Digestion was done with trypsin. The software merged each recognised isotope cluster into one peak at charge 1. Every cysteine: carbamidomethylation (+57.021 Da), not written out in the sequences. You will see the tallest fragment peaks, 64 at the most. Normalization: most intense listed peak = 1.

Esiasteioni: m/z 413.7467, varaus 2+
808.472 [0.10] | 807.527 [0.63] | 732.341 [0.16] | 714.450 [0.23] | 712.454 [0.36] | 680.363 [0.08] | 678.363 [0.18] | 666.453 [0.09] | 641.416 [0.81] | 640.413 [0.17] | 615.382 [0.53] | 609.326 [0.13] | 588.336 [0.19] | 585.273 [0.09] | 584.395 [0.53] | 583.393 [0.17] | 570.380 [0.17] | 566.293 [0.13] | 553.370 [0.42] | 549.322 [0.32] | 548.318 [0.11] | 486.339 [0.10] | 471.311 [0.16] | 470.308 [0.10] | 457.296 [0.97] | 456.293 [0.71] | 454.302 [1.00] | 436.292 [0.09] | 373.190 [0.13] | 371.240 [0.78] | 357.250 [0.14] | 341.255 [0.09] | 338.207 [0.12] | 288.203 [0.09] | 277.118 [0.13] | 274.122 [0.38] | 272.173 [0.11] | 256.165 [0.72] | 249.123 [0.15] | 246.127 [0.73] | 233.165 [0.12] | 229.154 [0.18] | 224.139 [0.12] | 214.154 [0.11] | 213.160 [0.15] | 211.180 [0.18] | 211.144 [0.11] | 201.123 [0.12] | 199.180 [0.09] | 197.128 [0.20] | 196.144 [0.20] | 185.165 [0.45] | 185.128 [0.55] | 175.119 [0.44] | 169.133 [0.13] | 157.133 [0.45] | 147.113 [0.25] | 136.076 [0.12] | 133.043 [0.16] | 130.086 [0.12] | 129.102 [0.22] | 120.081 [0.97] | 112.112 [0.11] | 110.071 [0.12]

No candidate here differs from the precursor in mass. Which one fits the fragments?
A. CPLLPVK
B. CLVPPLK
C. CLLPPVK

Best fit: B

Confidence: secure, 98%
Ions assigned:
- y1-H2O, 129.102
- y1-NH3, 130.086
- a1, 133.043
- y1, 147.113
- a2, 246.127
- b2, 274.122
- y3, 357.250
- b3, 373.190
- y4-H2O, 436.292
- y4, 454.302
- y5, 553.370
- y6, 666.453